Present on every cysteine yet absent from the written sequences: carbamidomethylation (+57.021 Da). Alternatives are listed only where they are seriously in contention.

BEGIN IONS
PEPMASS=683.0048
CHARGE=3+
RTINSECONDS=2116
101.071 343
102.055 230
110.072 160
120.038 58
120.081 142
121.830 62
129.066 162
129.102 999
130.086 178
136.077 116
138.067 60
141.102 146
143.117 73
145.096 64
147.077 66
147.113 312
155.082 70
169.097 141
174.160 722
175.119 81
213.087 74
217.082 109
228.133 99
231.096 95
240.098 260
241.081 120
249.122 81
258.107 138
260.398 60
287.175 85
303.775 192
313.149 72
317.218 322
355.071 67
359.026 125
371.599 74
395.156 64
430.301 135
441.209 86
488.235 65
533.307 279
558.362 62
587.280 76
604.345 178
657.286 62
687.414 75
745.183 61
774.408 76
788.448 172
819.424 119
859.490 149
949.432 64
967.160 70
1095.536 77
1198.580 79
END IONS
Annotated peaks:
- y(1), 147.113
- y(3), 317.218
- y(4), 430.301
- y(5), 558.362
- y(7), 788.448
- y(8), 859.490
- b(5), 587.280
- y(1)-18, 129.102
- y(1)-17, 130.086
- b(3)-17, 313.149
- b(4)-17, 441.209
- b(6)-17, 657.286
- Imm-Q, 101.071
- Imm-E, 102.055
Putative IDs: {"SNKQESEEQQATEQIGLK": "fairly high"}
Modified residues: none | Precursor error: +2.9 ppm | Cleavages seen: 7 of 17 | Residues the ladder does not order: S1-E5, S6-Q10, T12-E13, G16-L17

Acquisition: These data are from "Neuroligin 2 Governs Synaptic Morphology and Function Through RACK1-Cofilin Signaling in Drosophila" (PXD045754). Sample species: Drosophila melanogaster. The sample: extract: affinity pull-down. Cleaved with trypsin. Instrument: Q Exactive; fragmentation: HCD.